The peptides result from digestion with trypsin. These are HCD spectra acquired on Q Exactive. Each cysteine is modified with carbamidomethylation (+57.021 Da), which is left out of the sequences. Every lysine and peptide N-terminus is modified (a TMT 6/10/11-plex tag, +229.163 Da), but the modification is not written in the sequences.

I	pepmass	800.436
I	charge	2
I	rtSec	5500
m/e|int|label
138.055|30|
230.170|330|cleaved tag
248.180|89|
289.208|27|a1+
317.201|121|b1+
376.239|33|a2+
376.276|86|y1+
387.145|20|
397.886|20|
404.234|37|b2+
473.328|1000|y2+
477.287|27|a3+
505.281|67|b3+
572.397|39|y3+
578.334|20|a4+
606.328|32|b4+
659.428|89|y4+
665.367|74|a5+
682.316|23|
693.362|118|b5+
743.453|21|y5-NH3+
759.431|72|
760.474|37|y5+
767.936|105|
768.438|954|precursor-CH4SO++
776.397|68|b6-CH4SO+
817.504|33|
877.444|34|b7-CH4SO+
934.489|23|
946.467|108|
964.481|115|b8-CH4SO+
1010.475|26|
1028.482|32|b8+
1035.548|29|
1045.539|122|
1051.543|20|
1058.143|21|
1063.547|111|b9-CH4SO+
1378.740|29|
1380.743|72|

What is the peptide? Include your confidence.
#1 SSTTSM(ox)TSVPK (confident)

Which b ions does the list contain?
b1, b2, b3, b4, b5 and b8.

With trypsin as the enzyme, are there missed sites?
No, none.

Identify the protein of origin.
26S proteasome non-ATPase regulatory subunit 2 (PSMD2, Q13200), residues 84 to 94.

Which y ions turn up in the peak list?
y1, y2, y3, y4 and y5.